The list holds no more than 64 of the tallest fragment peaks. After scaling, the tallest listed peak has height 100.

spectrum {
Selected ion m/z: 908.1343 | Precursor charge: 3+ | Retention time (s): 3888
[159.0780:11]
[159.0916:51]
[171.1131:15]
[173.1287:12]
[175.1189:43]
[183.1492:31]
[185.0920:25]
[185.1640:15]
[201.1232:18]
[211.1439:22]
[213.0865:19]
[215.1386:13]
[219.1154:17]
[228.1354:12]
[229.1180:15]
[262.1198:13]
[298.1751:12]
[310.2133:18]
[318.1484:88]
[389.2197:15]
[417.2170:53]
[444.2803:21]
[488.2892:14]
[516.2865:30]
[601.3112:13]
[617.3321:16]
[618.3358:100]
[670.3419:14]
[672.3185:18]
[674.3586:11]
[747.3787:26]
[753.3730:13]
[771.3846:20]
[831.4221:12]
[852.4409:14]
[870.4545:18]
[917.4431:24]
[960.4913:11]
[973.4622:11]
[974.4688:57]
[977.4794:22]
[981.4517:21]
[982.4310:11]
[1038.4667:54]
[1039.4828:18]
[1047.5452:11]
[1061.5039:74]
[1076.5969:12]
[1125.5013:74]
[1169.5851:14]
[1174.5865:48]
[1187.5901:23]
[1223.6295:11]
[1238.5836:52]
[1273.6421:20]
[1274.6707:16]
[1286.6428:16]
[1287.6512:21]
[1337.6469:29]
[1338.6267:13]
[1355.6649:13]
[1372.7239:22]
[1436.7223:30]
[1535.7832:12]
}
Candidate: GLM(ox)VVTGSESPIVVVLSGSM(ox)EPAFQR [0.99]
Chemical formula: C118H196N30O39S2
Share of listed intensity explained: 69%
Bond coverage: 16 of 25
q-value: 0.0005
Measured neutral mass: 2721.381 Da
Labelled peaks:
159.0780	internal TG
171.1131	b2
173.1287	internal VT-CO
175.1189	y1
183.1492	internal PI-CO
185.0920	internal SP
201.1232	internal VT
211.1439	internal PI
298.1751	internal SPI
310.2133	internal PIV
318.1484	b3
389.2197	a4
417.2170	b4
488.2892	a5
516.2865	b5
601.3112	y5-NH3
617.3321	b6
618.3358	y5
674.3586	b7
747.3787	y6
917.4431	y8-CH4SO
974.4688	y9-CH4SO
981.4517	y8
1038.4667	y9
1061.5039	y10-CH4SO
1125.5013	y10
1169.5851	b12-H2O
1174.5865	y11-CH4SO
1187.5901	b12
1238.5836	y11
1337.6469	y12
1372.7239	y13-CH4SO
1436.7223	y13
1535.7832	y14

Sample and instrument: The peptides come from proteins digested with trypsin. Acquired on Orbitrap Fusion Lumos.